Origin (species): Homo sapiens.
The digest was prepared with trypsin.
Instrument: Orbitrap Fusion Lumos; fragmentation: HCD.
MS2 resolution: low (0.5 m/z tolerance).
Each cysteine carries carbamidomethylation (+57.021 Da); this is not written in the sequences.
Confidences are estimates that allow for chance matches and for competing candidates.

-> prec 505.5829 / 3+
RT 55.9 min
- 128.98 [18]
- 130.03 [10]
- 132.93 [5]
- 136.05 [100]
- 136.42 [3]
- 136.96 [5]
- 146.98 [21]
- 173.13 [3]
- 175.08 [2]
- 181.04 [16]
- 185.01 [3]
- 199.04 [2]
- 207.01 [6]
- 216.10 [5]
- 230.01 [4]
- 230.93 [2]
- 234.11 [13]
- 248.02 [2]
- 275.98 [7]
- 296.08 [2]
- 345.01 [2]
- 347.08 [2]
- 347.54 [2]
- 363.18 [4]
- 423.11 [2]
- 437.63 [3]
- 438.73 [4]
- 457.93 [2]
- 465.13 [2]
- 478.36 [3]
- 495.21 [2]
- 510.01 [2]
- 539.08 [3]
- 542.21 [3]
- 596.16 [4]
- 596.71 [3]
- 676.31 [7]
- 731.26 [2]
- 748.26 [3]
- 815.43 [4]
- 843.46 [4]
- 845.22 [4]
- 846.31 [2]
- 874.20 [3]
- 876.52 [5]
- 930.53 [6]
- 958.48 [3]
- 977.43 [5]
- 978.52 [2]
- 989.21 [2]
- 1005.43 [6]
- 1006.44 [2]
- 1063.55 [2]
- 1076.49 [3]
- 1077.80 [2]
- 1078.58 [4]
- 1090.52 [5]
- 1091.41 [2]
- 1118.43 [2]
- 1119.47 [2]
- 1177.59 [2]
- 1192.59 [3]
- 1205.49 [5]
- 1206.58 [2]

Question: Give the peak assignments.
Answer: 146.98 y1 +K, 234.11 y2 +S, 347.08 y3 +L, 478.36 y4 +M, 876.52 y7 +LRE, 438.73 y7 2+, 495.21 y8 2+ +I, 1076.49 y9 +S, 596.16 y10 2+ +D, 128.98 y1-H2O, 216.10 y2-H2O, 296.08 a2, 136.05 imm. Y

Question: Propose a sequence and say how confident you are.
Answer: YCDSILREMLSK
Assignment confidence: confident, 99%